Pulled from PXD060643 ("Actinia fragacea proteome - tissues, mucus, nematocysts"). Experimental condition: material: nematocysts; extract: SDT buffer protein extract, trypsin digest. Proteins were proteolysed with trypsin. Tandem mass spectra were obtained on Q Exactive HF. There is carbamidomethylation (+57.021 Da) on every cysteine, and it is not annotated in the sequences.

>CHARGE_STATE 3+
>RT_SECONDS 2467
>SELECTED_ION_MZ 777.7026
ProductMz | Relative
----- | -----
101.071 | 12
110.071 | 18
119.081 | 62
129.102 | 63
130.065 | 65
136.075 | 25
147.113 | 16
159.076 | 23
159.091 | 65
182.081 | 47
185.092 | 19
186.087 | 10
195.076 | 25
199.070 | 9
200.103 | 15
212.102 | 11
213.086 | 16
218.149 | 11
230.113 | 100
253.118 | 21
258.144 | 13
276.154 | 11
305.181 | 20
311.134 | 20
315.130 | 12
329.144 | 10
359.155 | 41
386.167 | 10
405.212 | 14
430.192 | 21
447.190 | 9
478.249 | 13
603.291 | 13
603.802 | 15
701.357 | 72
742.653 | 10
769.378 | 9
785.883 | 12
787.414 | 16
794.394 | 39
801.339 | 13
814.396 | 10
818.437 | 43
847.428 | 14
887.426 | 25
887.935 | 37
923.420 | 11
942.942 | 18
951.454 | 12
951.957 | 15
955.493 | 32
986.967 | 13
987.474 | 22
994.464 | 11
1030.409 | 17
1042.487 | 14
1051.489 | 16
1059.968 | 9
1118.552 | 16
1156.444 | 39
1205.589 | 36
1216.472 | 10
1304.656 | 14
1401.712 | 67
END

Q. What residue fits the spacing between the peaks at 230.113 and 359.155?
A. Observed difference: 129.042. Matching residue: glutamate (E). Residue mass: 129.043.

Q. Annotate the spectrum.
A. y1 (147.113), y2 (218.149), y3 (305.181), y8 (818.437), y9 (955.493), y9^2 (478.249), y10 (1118.552), y11 (1205.589), y11^2 (603.291), y12 (1304.656), y13 (1401.712), y13^2 (701.357), y14^2 (794.394), y16^2 (887.426), y17^2 (951.454), y18^2 (986.967), y19^2 (1051.489), b2 (230.113), b3 (359.155), b4 (430.192), y1-H2O (129.102), y14-NH3^2 (785.883), y17-NH3^2 (942.942), y19-H2O^2 (1042.487), b2-H2O (212.102), b2-NH3 (213.086), GT internal (159.076), QG internal (186.087), AQ internal (200.103), QEA-H2O internal (311.134), QGE internal (315.130), QEA internal (329.144), EAQG internal (386.167), imm Q (101.071), imm H (110.071), imm Y (136.075), imm W (159.091), y16^2 13C (887.935), y17^2 13C (951.957), y18^2 13C (987.474)

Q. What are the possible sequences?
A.
* TQEAQGEWPVSYHGTNLQSAK	99%

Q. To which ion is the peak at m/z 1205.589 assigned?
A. The peak at m/z 1205.589 is assigned to y11, which represents the last 11 residues (SYHGTNLQSAK), charge 1+.